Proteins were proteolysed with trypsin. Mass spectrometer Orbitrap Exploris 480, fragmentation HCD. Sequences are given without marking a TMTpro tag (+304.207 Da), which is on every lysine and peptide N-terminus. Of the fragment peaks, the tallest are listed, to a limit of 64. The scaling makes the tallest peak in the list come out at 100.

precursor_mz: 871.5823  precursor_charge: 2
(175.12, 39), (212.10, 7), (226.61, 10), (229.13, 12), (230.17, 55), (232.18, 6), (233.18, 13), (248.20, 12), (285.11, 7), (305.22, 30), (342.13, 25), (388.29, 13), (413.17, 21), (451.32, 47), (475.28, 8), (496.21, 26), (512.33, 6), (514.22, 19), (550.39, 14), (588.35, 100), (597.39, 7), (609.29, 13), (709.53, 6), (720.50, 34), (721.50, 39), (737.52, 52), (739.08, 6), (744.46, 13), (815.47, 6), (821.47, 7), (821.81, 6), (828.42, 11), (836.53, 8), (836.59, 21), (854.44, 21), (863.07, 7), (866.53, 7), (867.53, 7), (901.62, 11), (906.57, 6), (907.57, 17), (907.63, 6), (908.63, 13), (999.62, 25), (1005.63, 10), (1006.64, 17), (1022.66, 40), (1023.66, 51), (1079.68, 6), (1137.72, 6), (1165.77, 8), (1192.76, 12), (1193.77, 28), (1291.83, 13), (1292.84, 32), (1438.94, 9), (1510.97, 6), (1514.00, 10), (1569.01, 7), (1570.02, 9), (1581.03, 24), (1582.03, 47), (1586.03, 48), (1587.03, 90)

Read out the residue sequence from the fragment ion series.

The precursor's neutral mass is 1741.150 Da, given m/z 871.5823 and charge 2+.

y ladder (C-terminus first), start = water + proton (19.018):
y1 451.32: +432.30 = K(+304.21)
y2 550.39: +99.07 = V
y4 720.50: +170.11 = possibly A + V, or G + L/I (order not shown)
y(n) 906.57: +186.07 = possibly W, or A + D, or E + G (order not shown)
y(n) 1005.63: +99.06 = V
Difference between MH+ and the last y ion: 736.53 = K(+304.21) with the terminal +304.21

b-ion ladder, read starting at the N-terminus, from a single proton (1.007):
b1 737.52: +736.51 = K(+304.21) with the terminal +304.21
b2 836.59: +99.07 = V
b3 907.63: +71.04 = A
b4 1022.66: +115.03 = D
b5 1079.68: +57.02 = G
b6 1192.76: +113.08 = L/I
b7 1291.83: +99.07 = V
Subtracting water and the last b ion from MH+: 432.32 = K(+304.21)

Record: peptide KVADGLVK, matched; mass 1741.128 Da, calculated. Caveat: nothing in these steps tells L from I.

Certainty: confident
Labelled peaks:
* 305.22 = tag ion
* 451.32 = y1
* 550.39 = y2
* 709.53 = a1
* 720.50 = y4
* 737.52 = b1
* 836.59 = b2
* 863.07 = prec-NH3++
* 906.57 = y6
* 907.63 = b3
* 1005.63 = y7
* 1022.66 = b4
* 1023.66 = b4 isotope
* 1079.68 = b5
* 1192.76 = b6
* 1291.83 = b7